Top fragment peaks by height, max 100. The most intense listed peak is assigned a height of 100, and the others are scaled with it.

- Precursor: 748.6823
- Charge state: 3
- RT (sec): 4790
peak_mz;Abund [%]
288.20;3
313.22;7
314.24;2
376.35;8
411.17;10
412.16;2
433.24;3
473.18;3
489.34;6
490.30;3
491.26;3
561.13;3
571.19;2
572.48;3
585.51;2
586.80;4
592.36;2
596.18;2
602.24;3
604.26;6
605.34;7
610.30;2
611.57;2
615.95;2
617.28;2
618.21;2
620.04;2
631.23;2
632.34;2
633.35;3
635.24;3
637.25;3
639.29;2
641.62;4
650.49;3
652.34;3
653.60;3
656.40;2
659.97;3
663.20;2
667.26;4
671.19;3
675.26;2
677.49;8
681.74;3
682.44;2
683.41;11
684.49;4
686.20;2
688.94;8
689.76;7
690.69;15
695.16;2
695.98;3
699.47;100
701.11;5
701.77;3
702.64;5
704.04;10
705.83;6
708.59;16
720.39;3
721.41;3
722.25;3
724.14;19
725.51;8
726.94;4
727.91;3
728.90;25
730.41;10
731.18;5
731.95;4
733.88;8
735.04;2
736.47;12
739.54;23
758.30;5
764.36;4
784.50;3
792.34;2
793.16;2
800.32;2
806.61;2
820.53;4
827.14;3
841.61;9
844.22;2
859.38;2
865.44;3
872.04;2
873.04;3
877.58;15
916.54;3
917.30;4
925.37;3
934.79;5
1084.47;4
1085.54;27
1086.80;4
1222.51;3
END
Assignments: 376.35: y1 | 489.34: y2 | 656.40: b4-H3PO4 | 667.26: b3 | 690.69: b10 2+ | 699.47: y4-H2O | 736.47: b4-H2O
Sequence: [+229.1629]-RNS[+79.9663]SEAS[+79.9663]SGDFLDLK[+229.1629] - low; else [+229.1629]-RNS[+79.9663]SEASS[+79.9663]GDFLDLK[+229.1629] - very low; else [+229.1629]-RNSS[+79.9663]EAS[+79.9663]SGDFLDLK[+229.1629] - very low; else [+229.1629]-RNSSEAS[+79.9663]S[+79.9663]GDFLDLK[+229.1629] - very low
Too few site-determining ions to place the modification firmly.
Organism: Homo sapiens

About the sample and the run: Organism of origin: Homo sapiens. Sample conditions: strain: HEK293T; material: cells; extract: phosphopeptide enrichment (Fe-NTA); fraction: 4. Proteins were cut into peptides with trypsin. Measured on Orbitrap Fusion Lumos (CID). Expect fragment mass errors of up to 0.5 m/z.